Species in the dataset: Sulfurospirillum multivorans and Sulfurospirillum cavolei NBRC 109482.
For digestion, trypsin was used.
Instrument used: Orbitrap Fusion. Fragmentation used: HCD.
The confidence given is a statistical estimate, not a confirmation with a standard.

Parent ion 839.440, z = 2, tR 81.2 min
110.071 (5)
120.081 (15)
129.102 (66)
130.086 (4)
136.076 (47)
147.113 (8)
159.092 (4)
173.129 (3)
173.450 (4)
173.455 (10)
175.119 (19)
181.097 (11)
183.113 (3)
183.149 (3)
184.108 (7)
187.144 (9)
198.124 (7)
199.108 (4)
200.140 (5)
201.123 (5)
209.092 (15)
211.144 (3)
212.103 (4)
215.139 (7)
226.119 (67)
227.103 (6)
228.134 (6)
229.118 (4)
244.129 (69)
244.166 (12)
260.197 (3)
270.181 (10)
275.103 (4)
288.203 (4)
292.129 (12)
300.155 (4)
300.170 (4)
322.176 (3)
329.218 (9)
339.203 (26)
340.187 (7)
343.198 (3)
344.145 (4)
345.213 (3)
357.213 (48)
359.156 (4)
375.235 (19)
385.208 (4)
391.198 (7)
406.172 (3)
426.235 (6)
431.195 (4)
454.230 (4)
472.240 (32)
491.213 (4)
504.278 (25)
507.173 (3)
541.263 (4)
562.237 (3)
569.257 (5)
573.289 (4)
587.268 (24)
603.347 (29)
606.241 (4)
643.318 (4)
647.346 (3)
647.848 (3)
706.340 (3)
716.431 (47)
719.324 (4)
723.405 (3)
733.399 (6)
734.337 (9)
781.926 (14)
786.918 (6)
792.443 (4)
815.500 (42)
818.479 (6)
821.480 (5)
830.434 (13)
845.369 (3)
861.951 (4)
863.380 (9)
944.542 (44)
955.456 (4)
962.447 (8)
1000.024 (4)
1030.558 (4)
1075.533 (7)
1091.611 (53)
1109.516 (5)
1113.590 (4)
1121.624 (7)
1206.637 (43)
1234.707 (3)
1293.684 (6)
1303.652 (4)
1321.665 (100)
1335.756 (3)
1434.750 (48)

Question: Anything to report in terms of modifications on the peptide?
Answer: No.

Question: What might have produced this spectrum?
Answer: DKIDDFEVLVESLR
P(correct): 99%
Lower-ranked matches: none

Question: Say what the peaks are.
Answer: F immonium = 120.081, internal SL-CO = 173.129, y1+ = 175.119, internal SL-H2O = 183.113, internal SL = 201.123, b2-H2O+ = 226.119, b2-NH3+ = 227.103, internal ID = 229.118, b2+ = 244.129, y2+ = 288.203, a3+ = 329.218, b3-H2O+ = 339.203, b3-NH3+ = 340.187, internal IDD = 344.145, b3+ = 357.213, y3+ = 375.235, b4-H2O+ = 454.230, b4+ = 472.240, internal IDDF = 491.213, y4+ = 504.278, internal DDFE = 507.173, b5-H2O+ = 569.257, b5+ = 587.268, y5+ = 603.347, b11-H2O++ = 643.318, a6+ = 706.340, y6+ = 716.431, b6+ = 734.337, y13++ = 781.926, y7+ = 815.500, parent-H2O++ = 830.434, b7-H2O+ = 845.369, b7+ = 863.380, y8+ = 944.542, b8+ = 962.447, b9+ = 1075.533, y9+ = 1091.611, y10+ = 1206.637, b11+ = 1303.652, y11+ = 1321.665, y12+ = 1434.750
Probable co-eluting peptide: TLQTINSVFEALTIK (2+, m/z 839.47): y1+ = 147.113, b2+ = 215.139, y2+ = 260.197, b3+ = 343.198, y7+ = 821.480, y10+ = 1121.624, y11+ = 1234.707, y12+ = 1335.756